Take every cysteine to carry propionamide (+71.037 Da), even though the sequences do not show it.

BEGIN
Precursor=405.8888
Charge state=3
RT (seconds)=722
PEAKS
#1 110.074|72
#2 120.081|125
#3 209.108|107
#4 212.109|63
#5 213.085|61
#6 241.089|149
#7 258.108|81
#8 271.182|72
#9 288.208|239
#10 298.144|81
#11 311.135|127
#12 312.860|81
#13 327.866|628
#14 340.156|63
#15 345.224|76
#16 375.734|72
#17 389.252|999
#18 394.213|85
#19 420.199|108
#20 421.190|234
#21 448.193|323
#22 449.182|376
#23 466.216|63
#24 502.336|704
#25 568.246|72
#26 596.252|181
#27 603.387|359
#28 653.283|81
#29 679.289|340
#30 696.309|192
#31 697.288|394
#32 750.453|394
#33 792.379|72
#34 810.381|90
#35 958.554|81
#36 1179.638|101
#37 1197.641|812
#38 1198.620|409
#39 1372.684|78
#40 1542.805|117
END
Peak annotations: 288.208 is y2 +IR | 389.252 is y3 +T | 502.336 is y4 +L | 603.387 is y5 +T | 750.453 is y6 +F | 375.734 is y6++ | 958.554 is y8 +AH | 258.108 is b2 +QE | 466.216 is b4 +AH | 271.182 is y2-NH3 | 311.135 is b3-H2O | 448.193 is b4-H2O | 449.182 is b4-NH3 | 596.252 is b5-NH3 | 696.309 is b6-H2O | 697.288 is b6-NH3 | 810.381 is b7-NH3 | 110.074 is imm H | 120.081 is imm F
Likeliest peptide: QEAHFTLTIR
Confidence: 99%
Modified residues: none
Matched intensity: 56%
Cleavages seen: 6 of 9
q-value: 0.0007
Protein: Titin (A0A8P4FY84)
Species: Dicentrarchus labrax

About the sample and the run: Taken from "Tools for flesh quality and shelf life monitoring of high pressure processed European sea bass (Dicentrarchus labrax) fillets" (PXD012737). Organism: Dicentrarchus labrax. Sample details: run type: pooled QC. Cleavage enzyme: trypsin. Mass spectrometer used: TripleTOF 5600.